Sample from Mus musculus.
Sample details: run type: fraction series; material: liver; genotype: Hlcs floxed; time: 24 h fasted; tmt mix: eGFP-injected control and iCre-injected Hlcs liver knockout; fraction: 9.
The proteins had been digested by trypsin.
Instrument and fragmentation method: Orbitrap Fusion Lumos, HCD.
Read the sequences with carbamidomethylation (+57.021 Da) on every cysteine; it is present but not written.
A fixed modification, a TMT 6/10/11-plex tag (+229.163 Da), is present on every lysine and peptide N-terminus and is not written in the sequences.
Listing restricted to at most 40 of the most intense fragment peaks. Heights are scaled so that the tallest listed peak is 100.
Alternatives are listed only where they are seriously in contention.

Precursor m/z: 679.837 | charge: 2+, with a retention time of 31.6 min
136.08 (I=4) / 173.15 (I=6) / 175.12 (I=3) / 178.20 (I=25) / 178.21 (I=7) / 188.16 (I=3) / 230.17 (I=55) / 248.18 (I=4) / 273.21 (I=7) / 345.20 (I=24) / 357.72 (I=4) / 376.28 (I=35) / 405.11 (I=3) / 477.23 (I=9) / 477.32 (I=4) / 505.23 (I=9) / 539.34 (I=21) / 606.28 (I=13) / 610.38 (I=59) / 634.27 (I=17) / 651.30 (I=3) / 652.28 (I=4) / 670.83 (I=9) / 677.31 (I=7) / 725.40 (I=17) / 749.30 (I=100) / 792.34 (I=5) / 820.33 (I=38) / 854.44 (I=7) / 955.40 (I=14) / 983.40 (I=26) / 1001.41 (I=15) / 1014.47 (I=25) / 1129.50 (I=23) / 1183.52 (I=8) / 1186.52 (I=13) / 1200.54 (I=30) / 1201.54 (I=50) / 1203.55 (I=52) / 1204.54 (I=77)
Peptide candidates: {"DCEDAYK": 0.99}
Chemical formula: C52[13C]8H93N11[15N]2O20S
Calculated monoisotopic mass: 1357.6590 Da
Intensity explained: 59%
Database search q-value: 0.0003
Protein: Mitochondrial tRNA-specific 2-thiouridylase 1 (Trmu, Q9DAT5)
Protein positions: 53-59
Species: Mus musculus
Order not shown by the fragments: none
Ion assignments: {"imm Y": 136.08, "whole tag": 230.17, "b1": 345.20, "y1": 376.28, "int CED": 405.11, "a2": 477.23, "b2": 505.23, "y2": 539.34, "a3": 606.28, "y3": 610.38, "b3": 634.27, "precursor-H2O++": 670.83, "y4": 725.40, "b4": 749.30, "a5": 792.34, "b5": 820.33, "y5": 854.44, "a6": 955.40, "b6": 983.40, "y6": 1014.47}